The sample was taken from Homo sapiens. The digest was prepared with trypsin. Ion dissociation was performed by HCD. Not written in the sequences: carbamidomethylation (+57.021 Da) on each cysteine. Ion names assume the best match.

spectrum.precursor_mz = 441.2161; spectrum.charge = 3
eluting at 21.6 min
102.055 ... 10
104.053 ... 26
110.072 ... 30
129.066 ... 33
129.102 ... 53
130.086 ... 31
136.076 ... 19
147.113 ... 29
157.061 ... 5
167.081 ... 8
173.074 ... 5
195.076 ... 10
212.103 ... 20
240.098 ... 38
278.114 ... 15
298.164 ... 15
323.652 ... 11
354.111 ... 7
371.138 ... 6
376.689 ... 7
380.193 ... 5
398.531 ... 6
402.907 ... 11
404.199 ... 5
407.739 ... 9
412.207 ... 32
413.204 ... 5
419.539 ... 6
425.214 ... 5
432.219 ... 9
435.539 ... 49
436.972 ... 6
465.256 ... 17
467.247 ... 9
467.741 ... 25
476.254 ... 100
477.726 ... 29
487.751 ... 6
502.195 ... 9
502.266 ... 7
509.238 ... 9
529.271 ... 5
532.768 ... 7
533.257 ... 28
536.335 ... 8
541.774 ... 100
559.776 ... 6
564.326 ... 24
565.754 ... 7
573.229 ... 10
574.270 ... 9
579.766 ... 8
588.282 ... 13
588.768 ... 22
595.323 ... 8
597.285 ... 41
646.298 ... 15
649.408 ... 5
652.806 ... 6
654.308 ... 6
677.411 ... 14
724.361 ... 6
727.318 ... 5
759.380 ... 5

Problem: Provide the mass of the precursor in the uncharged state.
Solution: The calculation (m/z − 1.00728) × 3 returns 1320.626 Da.

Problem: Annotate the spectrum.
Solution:
E immonium	102.06
M immonium	104.05
y(1)-H2O	129.10
y(1)-NH3	130.09
Y immonium	136.08
y(1)	147.11
a(2)	212.10
b(2)	240.10
y(4)²⁺	298.16
b(3)-NH3	354.11
b(3)	371.14
y(6)-NH3²⁺	432.22
parent-NH3³⁺	435.54
y(7)-H2O²⁺	467.25
y(7)-NH3²⁺	467.74
y(7)²⁺	476.25
y(8)-H2O²⁺	532.77
y(8)-NH3²⁺	533.26
y(8)²⁺	541.77
y(4)	595.32
y(9)-NH3²⁺	597.29
y(5)	724.36
b(6)	727.32

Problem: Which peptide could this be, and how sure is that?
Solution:
  (pyro)-QQMAREYREK | 98%

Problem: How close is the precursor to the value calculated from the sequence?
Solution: Error in ppm: +1.5 (calculated m/z 441.2154).

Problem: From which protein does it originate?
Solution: 14-3-3 protein zeta/delta (YWHAZ, P63104), residues 76 to 85.